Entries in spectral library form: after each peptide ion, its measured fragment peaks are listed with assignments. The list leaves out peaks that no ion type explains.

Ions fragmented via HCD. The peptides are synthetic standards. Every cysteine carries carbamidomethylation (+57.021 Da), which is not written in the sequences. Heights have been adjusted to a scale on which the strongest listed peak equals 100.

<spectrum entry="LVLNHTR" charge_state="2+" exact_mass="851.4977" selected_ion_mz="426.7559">
<MZ>110.071 175.119 185.165 213.160 228.134 239.113 252.109 255.625 264.138 276.166 311.674 312.167 320.680 361.702 365.192 370.214 395.215 396.198 413.225 466.242 510.242 527.268 622.341 623.326 640.352 722.396 739.420</MZ>
<RelativeIntensity>2 9 72 25 2 1 3 2 7 8 2 7 16 2 3 11 1 3 15 1 6 38 2 11 100 2 14</RelativeIntensity>
<ann>"H immonium" "y1" "a2" "b2" "LN internal" "HT internal" "NH internal" "y4-NH3++" "y4++" "y2" "y5-H2O++" "y5-NH3++" "y5++" "y6-NH3++" "LNH internal" "y6++" "y3-H2O" "y3-NH3" "y3" "LNHT internal" "y4-NH3" "y4" "y5-H2O" "y5-NH3" "y5" "y6-NH3" "y6"</ann>
</spectrum>
ID confidence: 0.99

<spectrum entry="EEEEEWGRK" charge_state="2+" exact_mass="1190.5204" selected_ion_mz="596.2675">
<MZ>147.113 241.082 259.093 360.236 370.125 388.138 467.225 517.178 531.744 546.313 587.263 675.356 804.408 933.446 1045.431</MZ>
<RelativeIntensity>1 2 3 2 1 1 5 1 3 4 100 3 2 2 1</RelativeIntensity>
<ann>"y1" "b2-H2O" "b2" "y3" "b3-H2O" "b3" "y7++" "b4" "y8++" "y4" "p-H2O++" "y5" "y6" "y7" "b8"</ann>
</spectrum>
ID confidence: 0.99

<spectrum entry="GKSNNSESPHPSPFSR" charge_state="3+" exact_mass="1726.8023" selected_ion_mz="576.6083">
<MZ>110.072 157.097 169.097 175.119 185.092 186.124 202.083 207.124 235.119 253.640 255.145 273.156 345.682 414.212 462.739 506.272 510.730 511.226 519.734 557.602 559.256 561.770 562.274 568.263 570.606 570.775 570.937 593.304 602.773 611.777 614.292 662.802 671.313 690.358 717.319 719.823 728.335 762.845 763.342 771.851 786.340 804.350 827.416 901.400 924.471 1011.503 1038.461</MZ>
<RelativeIntensity>6 2 4 2 4 33 2 3 3 2 3 4 20 10 7 11 3 3 40 8 6 2 2 2 41 6 61 7 2 5 15 2 14 77 5 2 18 9 11 100 3 6 2 3 5 3 8</RelativeIntensity>
<ann>"H immonium" "SP-CO internal" "b2-NH3" "y1" "SP internal" "b2" "SN internal" "PH-CO internal" "PH internal" "y4++" "b3-H2O" "b3" "y6++" "y7++" "y8++" "y4" "b10-H2O++" "b10-NH3++" "b10++" "y15+++" "b11-H2O++" "y10-H2O++" "y10-H2O++ M+1" "b11++" "p-H2O+++" "y10++" "p-NH3+++" "y5" "b12-H2O++" "b12++" "y11++" "y12-NH3++" "y12++" "y6" "b7" "y13-NH3++" "y13++" "y14-H2O++" "y14-NH3++" "y14++" "b8-H2O" "b8" "y7" "b9" "y8" "y9" "b10"</ann>
</spectrum>
ID confidence: 0.99